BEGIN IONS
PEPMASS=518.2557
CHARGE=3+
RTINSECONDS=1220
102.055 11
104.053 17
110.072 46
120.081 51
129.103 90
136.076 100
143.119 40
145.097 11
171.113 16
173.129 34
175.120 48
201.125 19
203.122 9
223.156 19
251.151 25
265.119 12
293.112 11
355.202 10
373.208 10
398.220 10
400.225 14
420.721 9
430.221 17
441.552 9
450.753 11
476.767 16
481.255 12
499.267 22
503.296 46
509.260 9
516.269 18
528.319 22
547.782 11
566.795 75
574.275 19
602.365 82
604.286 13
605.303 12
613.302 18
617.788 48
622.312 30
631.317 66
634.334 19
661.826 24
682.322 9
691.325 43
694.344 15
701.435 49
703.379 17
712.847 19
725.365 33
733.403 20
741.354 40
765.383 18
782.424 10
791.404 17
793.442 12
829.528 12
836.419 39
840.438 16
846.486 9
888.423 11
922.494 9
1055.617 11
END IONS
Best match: AGYETMTPEELRR (very high)
PTMs: none
Chemical formula: C65H105N19O23S
Theoretical neutral mass: 1551.7351 Da
Mass error: +6.5 ppm
Matched intensity: 28%
Bond coverage: 8 of 12
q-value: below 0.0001
Taxon: Nitratidesulfovibrio vulgaris
Observed mass: 1551.745 Da
Annotated peaks:
  102.055 Imm-E
  104.053 Imm-M
  136.076 Imm-Y
  175.120 y1
  400.225 y6^2
  450.753 y7^2
  516.269 y8^2
  566.795 y9^2
  622.312 y10-H2O^2
  631.317 y10^2
  712.847 y11^2
  741.354 y12^2
  782.424 y6-NH3
Probably co-isolated: HLFTPEKVVSIQR, 3+, precursor 518.64. Ions: b2 251.151, b3 398.220, b4 499.267, y4 503.296, y5 602.365, y6 701.435, b6 725.365, y7 829.528, y9 1055.617

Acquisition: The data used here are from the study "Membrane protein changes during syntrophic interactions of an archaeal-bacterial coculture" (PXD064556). The study covers Nitratidesulfovibrio vulgaris str. Hildenborough and Methanococcus maripaludis S2. The sample: material: whole cells; medium: CCMA medium, anaerobic, 37 °C; time: stationary phase. Protein cleavage by trypsin. Precursors were fragmented using HCD; instrument: Orbitrap Exploris 480.